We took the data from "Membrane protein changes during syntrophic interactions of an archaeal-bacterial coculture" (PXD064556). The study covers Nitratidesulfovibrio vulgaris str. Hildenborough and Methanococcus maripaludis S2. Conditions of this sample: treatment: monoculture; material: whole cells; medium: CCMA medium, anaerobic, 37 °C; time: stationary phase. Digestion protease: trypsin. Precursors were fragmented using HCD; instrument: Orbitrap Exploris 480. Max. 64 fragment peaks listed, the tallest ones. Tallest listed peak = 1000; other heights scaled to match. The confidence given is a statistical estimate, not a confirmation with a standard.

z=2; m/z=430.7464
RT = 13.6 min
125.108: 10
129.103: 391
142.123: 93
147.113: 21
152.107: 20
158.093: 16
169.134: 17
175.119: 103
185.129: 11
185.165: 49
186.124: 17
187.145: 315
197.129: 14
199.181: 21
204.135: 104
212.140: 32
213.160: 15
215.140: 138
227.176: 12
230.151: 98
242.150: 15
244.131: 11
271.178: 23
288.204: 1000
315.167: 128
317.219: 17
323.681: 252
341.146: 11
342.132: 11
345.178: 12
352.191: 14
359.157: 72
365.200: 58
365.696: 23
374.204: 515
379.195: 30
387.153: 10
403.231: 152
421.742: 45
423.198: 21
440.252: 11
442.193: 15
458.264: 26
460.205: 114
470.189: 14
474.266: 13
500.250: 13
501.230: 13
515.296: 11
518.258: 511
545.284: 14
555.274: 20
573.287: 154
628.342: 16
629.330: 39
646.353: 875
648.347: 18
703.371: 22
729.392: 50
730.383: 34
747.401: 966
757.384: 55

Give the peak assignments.
158.093 [y(1)-17], 175.119 [y(1)], 187.145 [a(2)], 197.129 [b(2)-18], 212.140 [internal TK-18], 215.140 [b(2)], 230.151 [internal TK], 244.131 [internal KD], 271.178 [y(2)-17], 288.204 [y(2)], 315.167 [y(5)-17(2+)], 323.681 [y(5)(2+)], 345.178 [internal TKD], 359.157 [internal KDD], 365.200 [y(6)-18(2+)], 374.204 [y(6)(2+)], 403.231 [y(3)], 421.742 [prec-18(2+)], 440.252 [b(4)-18], 458.264 [b(4)], 460.205 [internal TKDD], 500.250 [y(4)-18], 501.230 [y(4)-17], 518.258 [y(4)], 555.274 [b(5)-18], 573.287 [b(5)], 628.342 [y(5)-18], 629.330 [y(5)-17], 646.353 [y(5)], 729.392 [y(6)-18], 747.401 [y(6)]

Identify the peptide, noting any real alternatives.
ITKDDIR
Confidence: 99%